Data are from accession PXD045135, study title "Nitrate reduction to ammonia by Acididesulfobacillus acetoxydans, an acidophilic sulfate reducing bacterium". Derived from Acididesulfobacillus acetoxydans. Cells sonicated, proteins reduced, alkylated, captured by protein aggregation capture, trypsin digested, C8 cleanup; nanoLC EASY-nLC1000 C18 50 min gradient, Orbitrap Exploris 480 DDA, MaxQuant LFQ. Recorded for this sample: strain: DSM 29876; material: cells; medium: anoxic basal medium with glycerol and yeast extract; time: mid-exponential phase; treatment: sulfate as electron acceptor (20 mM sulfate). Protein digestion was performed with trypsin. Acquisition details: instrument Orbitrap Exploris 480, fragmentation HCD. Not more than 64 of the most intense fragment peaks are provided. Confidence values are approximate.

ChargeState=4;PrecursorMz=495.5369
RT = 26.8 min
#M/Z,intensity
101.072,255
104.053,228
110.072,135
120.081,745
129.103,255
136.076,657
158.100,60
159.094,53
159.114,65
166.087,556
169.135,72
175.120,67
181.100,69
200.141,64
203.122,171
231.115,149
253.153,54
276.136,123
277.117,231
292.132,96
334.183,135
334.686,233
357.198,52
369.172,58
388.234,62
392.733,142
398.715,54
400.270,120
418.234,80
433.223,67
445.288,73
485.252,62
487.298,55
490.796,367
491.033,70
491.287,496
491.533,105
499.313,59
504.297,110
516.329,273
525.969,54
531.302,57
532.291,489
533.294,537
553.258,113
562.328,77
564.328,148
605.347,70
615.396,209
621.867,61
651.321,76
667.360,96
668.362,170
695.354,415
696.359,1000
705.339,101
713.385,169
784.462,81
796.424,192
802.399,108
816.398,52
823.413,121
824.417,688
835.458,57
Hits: {"QFKPITHFPVPVAWRR": "fairly confident"}
Precursor error: +6.6 ppm
Matched intensity: 19%
From protein: Glycogen synthase (glgA, A0A8S0X0U8)
Interpreted peaks: {"y1+ +R": 175.120, "y6+": 784.462, "y6++": 392.733, "y8++ +PV": 490.796, "y9++ +F": 564.328, "y13+++": 525.969, "b2+ +QF": 276.136, "b7-NH3+": 835.458, "a1+": 101.072, "precursor-H2O++++": 491.033, "immonium H": 110.072, "immonium F": 120.081, "immonium W": 159.094}
Apparently also in the isolation window: FREVYQF, charge 2, m/z 494.75; its peaks: y1+ 166.087, b3+ 433.223, b4+ 532.291, b5+ 695.354, b6+ 823.413